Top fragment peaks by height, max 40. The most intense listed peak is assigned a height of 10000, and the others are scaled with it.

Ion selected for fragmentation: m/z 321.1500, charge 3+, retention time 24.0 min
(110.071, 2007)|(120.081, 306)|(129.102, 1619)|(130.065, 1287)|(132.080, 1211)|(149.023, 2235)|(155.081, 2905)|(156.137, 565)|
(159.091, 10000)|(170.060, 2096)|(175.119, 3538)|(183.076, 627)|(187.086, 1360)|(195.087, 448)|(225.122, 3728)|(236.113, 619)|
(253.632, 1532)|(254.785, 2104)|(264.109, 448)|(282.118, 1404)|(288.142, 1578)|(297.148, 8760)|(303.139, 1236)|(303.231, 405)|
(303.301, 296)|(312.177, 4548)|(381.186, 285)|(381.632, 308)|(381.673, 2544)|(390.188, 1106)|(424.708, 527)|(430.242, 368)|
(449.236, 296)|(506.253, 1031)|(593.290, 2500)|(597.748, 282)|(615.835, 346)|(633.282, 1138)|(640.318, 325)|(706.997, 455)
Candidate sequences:
1. [Gln->pyro-Glu]-QAWSGHHR [0.99]
Mods: cyclisation to pyroglutamate on the N-terminus; Chemical formula: C42H56N16O11; Mass error: -3.4 ppm; Share of listed intensity explained: 72%; From protein: Ubiquitin carboxyl-terminal hydrolase 11 (USP11, P51784); Observed mass: 960.428 Da
Fragment assignments:
H immonium 110.071
a2 155.081
W immonium 159.091
y1 175.119
b2 183.076
GH internal 195.087
y3^2 225.122
y4^2 253.632
SGH-H2O internal 264.109
SGH internal 282.118
y5-H2O^2 288.142
y5^2 297.148
y2 312.177
y6-H2O^2 381.186
y6-NH3^2 381.673
y6^2 390.188
y3 449.236
y4 506.253
y5 593.290

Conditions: Biological source: Homo sapiens. Digestion protease: trypsin. The experiment used HCD for fragmentation.